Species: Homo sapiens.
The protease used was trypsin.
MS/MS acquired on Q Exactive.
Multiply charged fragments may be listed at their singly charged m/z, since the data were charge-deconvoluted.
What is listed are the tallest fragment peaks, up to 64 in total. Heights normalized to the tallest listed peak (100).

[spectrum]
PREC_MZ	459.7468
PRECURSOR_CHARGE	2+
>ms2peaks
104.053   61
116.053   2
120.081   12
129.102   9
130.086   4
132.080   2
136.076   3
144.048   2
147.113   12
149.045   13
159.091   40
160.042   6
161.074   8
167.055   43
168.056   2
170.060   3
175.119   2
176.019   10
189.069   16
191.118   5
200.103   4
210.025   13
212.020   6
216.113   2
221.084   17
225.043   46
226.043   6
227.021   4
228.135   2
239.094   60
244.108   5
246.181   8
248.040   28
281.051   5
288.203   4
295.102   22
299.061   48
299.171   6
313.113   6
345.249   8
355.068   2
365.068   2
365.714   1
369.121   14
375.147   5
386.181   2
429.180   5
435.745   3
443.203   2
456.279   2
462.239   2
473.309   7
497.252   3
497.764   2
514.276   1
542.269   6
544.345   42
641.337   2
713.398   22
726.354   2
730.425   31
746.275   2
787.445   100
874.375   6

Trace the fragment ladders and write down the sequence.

The precursor has m/z 459.7468 and charge 2+, which gives a neutral mass of 917.479 Da.

y-ion ladder, read starting at the C-terminus, from H2O plus a proton (19.018):
y1 147.113: +128.095 = K
y2 246.181: +99.068 = V
y3 345.249: +99.068 = V
y4 473.309: +128.060 = Q
y5 544.345: +71.036 = A
y6 730.425: +186.080 = W
y7 787.445: +57.020 = G
Gap from the last y ion to MH+: 131.04 = M

b series (read from the N-terminus; start 1.007, a proton):
b2 189.069: +188.062 = a gap, perhaps G + M, or S + T
b3 375.147: +186.078 = W

Result: MGWAQVVK, 917.479 Da (calculated).

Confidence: near certain, 99%
Fragment assignments: 147.113 (y1+ +K) | 246.181 (y2+ +V) | 345.249 (y3+ +V) | 473.309 (y4+ +Q) | 544.345 (y5+ +A) | 730.425 (y6+ +W) | 365.714 (y6++) | 787.445 (y7+ +G) | 189.069 (b2+ +MG) | 375.147 (b3+ +W) | 129.102 (y1-H2O+) | 130.086 (y1-NH3+) | 456.279 (y4-NH3+) | 713.398 (y6-NH3+) | 161.074 (a2+) | 200.103 (int AQ) | 216.113 (int GW-CO) | 228.135 (int QV) | 244.108 (int GW) | 299.171 (int AQV) | 386.181 (int WAQ) | 443.203 (int GWAQ) | 104.053 (imm. M) | 159.091 (imm. W)